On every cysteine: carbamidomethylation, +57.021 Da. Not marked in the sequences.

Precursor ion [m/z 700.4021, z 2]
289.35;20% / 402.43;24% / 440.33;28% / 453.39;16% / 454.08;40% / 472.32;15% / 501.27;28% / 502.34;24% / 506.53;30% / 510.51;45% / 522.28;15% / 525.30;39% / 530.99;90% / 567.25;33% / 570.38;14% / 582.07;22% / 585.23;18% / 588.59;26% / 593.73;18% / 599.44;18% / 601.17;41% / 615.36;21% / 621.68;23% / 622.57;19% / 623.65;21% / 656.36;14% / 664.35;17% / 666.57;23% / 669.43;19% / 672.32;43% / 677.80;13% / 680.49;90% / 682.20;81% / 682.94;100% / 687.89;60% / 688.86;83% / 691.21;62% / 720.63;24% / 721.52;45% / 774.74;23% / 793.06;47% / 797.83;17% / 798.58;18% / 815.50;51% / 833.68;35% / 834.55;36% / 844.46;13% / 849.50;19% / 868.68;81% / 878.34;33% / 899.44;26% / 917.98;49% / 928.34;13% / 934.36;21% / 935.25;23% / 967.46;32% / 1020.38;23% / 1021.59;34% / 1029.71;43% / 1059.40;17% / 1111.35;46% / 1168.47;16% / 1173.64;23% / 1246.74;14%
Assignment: AEAVTLINSVLNR [almost certain, 99%]
Formula: C60H106N18O20; Matched intensity: 16%; Species: Anaerotignum neopropionicum; Order not shown by the fragments: A1-V4, I7-N8, N12-R13
Peaks accounted for: 289.35 (y2); 402.43 (y3); 501.27 (y4); 588.59 (y5); 815.50 (y7); 928.34 (y8); 1029.71 (y9); 472.32 (b5); 585.23 (b6); 899.44 (b9); 570.38 (y5-H2O); 691.21 (p-H2O++)

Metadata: Species listed for the study: Acetobacterium wieringae and Anaerotignum neopropionicum DSM 3847. Recorded for this sample: strain: Acetobacterium wieringae strain JM + Anaerotignum neopropionicum DSM 3847; material: cell pellet; treatment: carbon monoxide with 20 mM acetate; medium: basal medium with 1 mM formate, 0.1 g/L yeast extract, 20 mM acetate, CO/N2/CO2 (50:30:20) headspace; time: day 15; extract: SDS lysate, in-gel trypsin digest; fraction: gel slice 3. The enzyme used for digestion was trypsin. Measured on LTQ Orbitrap (CID). Fragment m/z values are accurate only to about 0.5.